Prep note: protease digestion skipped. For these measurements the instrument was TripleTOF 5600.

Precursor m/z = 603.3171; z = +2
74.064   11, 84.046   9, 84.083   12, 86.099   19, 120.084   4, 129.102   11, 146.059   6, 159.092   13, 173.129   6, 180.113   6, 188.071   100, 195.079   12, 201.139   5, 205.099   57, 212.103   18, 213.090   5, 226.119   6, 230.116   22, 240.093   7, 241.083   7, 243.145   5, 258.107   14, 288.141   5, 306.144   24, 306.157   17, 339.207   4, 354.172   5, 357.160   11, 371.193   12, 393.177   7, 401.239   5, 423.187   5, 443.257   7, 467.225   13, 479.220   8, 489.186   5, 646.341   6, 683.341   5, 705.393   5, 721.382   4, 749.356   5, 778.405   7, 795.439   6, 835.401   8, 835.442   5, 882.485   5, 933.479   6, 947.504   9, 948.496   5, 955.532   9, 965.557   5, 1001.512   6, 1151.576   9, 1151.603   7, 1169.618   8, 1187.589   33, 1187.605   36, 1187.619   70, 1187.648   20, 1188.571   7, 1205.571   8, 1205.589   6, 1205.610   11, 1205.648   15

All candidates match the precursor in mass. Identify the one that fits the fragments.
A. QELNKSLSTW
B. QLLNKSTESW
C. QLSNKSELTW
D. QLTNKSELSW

Answer: A

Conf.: firm
Assigned peaks: 86.099 [Imm-L/I]; 159.092 [Imm-W]; 205.099 [y1]; 230.116 [a2]; 241.083 [b2-NH3]; 258.107 [b2]; 306.144 [y2]; 354.172 [b3-NH3]; 371.193 [b3]; 393.177 [y3]; 443.257 [int LNKS]; 467.225 [b4-H2O]; 683.341 [b6-NH3]; 721.382 [y6]; 795.439 [b7-H2O]; 835.442 [y7]; 882.485 [b8-H2O]; 948.496 [y8]; 1001.512 [b9]; 1205.610 [parent]